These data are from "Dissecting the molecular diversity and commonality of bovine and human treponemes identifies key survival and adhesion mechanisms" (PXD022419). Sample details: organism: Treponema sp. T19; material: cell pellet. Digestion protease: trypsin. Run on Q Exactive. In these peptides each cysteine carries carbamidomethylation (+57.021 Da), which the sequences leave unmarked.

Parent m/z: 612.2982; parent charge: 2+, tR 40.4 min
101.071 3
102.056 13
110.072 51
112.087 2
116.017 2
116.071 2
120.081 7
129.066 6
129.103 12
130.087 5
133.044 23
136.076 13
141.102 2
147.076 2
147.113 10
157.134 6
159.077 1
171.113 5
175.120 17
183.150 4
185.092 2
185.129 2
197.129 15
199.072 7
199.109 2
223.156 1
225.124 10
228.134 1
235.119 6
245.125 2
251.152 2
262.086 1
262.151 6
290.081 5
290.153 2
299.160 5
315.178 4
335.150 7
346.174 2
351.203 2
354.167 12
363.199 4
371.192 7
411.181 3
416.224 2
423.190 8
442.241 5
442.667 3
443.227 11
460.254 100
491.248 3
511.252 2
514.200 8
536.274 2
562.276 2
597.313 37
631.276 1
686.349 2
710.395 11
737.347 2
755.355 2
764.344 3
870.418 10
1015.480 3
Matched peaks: 101.071 -> Q immonium | 102.056 -> E immonium | 110.072 -> H immonium | 112.087 -> R-NH3 immonium | 133.044 -> C(cam) immonium | 171.113 -> int. PT-CO | 175.120 -> y1 | 197.129 -> a2 | 199.109 -> int. PT | 223.156 -> int. LH-CO | 225.124 -> b2 | 235.119 -> int. HP | 245.125 -> y2-NH3 | 251.152 -> int. LH | 262.086 -> int. EC-CO | 262.151 -> y2 | 290.081 -> int. EC | 290.153 -> y5-H2O++ | 299.160 -> y5++ | 346.174 -> y3-NH3 | 354.167 -> b3 | 363.199 -> y3 | 411.181 -> int. CLH | 442.241 -> y4-H2O | 443.227 -> y4-NH3 | 460.254 -> y4 | 514.200 -> b4 | 597.313 -> y5 | 710.395 -> y6 | 764.344 -> b6 | 870.418 -> y7
Assignment: [Gln->pyro-Glu]-QLECLHPTSR
Confidence: 99%
Mods: cyclisation to pyroglutamate on the N-terminus
Monoisotopic mass: 1222.5765 Da
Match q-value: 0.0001
Protein match: Nicotinate phosphoribosyltransferase (HMPREF9195_00319, A0AA87TFJ3)
Protein positions: 436-445
Measured neutral mass: 1222.582 Da